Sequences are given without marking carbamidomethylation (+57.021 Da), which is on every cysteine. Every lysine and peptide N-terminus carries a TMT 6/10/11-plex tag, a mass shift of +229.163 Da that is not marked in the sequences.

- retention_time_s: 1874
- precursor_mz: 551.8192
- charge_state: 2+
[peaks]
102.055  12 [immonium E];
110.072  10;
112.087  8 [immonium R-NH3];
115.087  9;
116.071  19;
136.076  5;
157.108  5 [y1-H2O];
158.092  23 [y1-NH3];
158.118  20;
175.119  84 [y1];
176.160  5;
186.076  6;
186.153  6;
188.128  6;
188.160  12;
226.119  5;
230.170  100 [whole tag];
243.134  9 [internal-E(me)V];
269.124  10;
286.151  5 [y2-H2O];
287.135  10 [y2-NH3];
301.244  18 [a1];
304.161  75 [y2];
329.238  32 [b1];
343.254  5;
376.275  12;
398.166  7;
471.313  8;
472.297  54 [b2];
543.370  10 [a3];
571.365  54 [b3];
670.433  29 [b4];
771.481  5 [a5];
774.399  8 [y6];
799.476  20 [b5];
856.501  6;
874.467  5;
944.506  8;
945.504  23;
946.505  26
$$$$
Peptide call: VE(me)VVEER, probability 90%
Modifications: methylation on E2 | Molecular formula: C45[13C]4H84N11[15N]O16 | Calculated monoisotopic mass: 1101.6233 Da | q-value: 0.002 | Source protein: Major vault protein (Mvp, Q9EQK5) | Protein positions: 371-377 | Protein's organism: Mus musculus | Measured neutral mass: 1101.624 Da

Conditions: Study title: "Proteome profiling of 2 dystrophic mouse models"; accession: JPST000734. Sample from Mus musculus. The sample: strain: C57BL/6 background; material: tibialis anterior muscle; health: mixed: healthy and Duchenne muscular dystrophy models; multiplexed genotypes: wild type, mdx, mdx52 (3 mice each); fraction: IEF fraction 55. Digest: trypsin. Measured on Q Exactive (HCD).